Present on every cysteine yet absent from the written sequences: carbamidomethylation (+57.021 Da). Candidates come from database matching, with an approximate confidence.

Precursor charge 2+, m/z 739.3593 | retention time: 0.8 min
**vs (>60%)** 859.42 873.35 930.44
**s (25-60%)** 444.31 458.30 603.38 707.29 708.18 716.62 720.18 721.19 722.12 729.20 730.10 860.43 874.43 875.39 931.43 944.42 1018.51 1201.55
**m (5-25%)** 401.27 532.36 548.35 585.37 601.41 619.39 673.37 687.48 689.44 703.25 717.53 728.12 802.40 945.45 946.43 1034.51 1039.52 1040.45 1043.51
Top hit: unassigned
Measured neutral mass: 1476.704 Da

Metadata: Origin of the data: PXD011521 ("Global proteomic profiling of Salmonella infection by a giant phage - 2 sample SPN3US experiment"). The peptides result from digestion with trypsin. The instrument in this experiment was LTQ Orbitrap Velos. Expect fragment mass errors of up to 0.5 m/z.